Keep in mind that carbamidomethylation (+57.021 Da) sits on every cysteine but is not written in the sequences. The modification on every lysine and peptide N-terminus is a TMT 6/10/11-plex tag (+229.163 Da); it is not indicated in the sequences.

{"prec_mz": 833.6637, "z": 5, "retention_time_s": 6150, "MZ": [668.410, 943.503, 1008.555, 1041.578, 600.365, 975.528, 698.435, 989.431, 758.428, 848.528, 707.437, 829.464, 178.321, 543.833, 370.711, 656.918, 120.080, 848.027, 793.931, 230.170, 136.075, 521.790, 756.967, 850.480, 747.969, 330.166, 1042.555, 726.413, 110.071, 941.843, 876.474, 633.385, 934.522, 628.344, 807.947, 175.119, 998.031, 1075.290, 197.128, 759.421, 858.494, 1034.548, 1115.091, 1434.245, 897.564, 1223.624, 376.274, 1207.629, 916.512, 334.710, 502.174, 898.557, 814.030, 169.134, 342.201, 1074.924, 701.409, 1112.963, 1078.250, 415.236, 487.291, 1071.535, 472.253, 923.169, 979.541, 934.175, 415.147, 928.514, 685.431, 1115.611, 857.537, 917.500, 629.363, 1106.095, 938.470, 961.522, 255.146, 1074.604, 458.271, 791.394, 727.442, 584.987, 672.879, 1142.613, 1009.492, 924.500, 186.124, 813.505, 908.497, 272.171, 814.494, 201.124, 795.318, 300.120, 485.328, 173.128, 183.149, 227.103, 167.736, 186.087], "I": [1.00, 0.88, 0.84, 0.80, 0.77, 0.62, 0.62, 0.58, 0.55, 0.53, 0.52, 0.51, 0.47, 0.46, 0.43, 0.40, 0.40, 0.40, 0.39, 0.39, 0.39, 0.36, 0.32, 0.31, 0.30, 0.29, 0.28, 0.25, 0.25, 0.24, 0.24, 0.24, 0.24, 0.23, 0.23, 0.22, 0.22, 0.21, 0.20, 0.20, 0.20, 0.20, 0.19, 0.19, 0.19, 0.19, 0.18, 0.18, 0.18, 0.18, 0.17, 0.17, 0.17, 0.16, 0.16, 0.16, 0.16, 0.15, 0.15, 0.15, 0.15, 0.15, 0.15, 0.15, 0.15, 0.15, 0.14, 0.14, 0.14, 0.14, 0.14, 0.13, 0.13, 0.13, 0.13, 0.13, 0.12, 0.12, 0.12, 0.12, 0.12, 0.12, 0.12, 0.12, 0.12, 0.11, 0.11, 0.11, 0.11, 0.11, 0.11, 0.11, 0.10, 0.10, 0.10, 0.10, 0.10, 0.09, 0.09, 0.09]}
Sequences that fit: {"AIADTGANVVVTGGKVADMALHYAN[+0.9840]KYNIMLVR": "90%"}
Chemical formula: C177[13C]12H310N45[15N]3O52S2 | Precursor mass error: -0.5 ppm | Bonds covered: 16 of 32 | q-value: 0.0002 | Protein: T-complex protein 1 subunit theta (CCT8, P50990) | Measured neutral mass: 4163.282 Da
What each peak is: 110.07 Imm-H | 136.08 Imm-Y | 175.12 y1 | 230.17 cleaved tag | 485.33 b3 | 600.37 b4 | 633.39 y8²⁺ | 701.41 b5 | 726.41 y10²⁺ | 758.43 b6 | 807.95 y11²⁺ | 829.46 b7 | 876.47 y12²⁺ | 908.50 y7 | 924.50 y13-NH3²⁺ | 941.84 y21³⁺ | 943.50 b8 | 975.53 y22³⁺ | 1008.56 y23³⁺ | 1041.58 y24³⁺ | 1042.56 b9 | 1074.60 y25³⁺ | 1106.10 b19-H2O²⁺

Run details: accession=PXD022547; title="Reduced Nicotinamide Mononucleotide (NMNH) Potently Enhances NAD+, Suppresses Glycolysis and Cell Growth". Source species: Homo sapiens. The study tests whether reduced nicotinamide mononucleotide (NMNH) raises NAD+ and NADH more strongly than NMN and how it affects glycolysis, the TCA cycle and cell growth. Proteomics of human cultured cells treated with NMNH or control used TMT sixplex labelling, so each run holds a mix of conditions, apparently split into HPLC fractions. Sample details: material: cultured cells. Proteins were digested with trypsin. Fragmentation by HCD; spectra measured on Orbitrap Fusion Lumos.